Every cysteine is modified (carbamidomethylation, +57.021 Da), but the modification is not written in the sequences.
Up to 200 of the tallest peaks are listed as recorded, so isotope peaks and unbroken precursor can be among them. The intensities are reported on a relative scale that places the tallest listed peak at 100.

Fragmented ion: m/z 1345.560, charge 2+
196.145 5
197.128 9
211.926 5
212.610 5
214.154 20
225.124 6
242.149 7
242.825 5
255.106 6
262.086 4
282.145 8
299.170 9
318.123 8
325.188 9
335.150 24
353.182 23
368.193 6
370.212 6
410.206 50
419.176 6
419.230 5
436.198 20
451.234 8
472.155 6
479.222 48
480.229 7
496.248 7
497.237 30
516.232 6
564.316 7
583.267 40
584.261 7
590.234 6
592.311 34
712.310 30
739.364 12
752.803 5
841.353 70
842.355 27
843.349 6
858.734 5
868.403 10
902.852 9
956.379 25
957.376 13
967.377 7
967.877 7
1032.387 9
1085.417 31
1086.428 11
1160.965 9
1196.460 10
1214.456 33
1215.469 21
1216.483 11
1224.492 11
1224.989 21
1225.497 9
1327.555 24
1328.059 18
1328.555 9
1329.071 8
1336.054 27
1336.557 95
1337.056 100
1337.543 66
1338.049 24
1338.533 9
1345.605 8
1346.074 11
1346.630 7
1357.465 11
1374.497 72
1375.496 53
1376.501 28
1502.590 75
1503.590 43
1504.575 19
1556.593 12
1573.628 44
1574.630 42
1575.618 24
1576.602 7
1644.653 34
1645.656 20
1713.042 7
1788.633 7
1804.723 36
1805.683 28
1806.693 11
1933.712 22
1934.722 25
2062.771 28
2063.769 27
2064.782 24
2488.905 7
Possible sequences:
1. QLGAGSIEECAAKCEEDEEFTCR selected as M+1, 0.90
Modified residues: only the fixed ones; Cleavages seen: 18 of 22; Protein: Plasminogen (PLG, P00747); Location: 40-62; Protein's organism: Homo sapiens; Measured neutral mass: 2689.105 Da (M+1 peak); Order not fixed by the main ion series: Q1-L2, G5-I7, C22-R23
Peak annotations:
214.154	a2
225.124	b2-NH3
242.149	b2
262.086	int(TC)
282.145	b3-NH3
299.170	b3
318.123	y2-NH3
335.150	y2
353.182	b4-NH3
370.212	b4
410.206	b5-NH3
419.176	y3-NH3
436.198	y3
496.248	b6-H2O
497.237	b6-NH3
583.267	y4
712.310	y5
739.364	b8-NH3
841.353	y6
842.355	y6 isotope
868.403	b9-NH3
902.852	y14++
956.379	y7
957.376	y7 isotope
967.377	y15++
967.877	y15++ isotope
1085.417	y8
1086.428	y8 isotope
1196.460	y9-H2O
1214.456	y9
1215.469	y9 isotope
1224.492	y21++
1224.989	y21++ isotope
1225.497	y21++ 2nd isotope
1336.054	prec-H2O++
1336.557	prec-NH3++
1337.056	prec-NH3++ isotope
1357.465	y10-NH3
1374.497	y10
1375.496	y10 isotope
1376.501	y10 2nd isotope
1502.590	y11
1503.590	y11 isotope
1556.593	y12-NH3
1573.628	y12
1574.630	y12 isotope
1644.653	y13
1645.656	y13 isotope
2062.771	y16
2063.769	y16 isotope
2064.782	y16 2nd isotope

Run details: Material from Homo sapiens was analysed. Sample details: material: lung tissue; clinical group: lung squamous cell carcinoma tumor; method: label-free LC-MS/MS, Q Exactive, basic reversed-phase fractionation; fraction: bRPLC fraction 11. Protease for the digest: trypsin. Spectra were acquired by HCD fragmentation.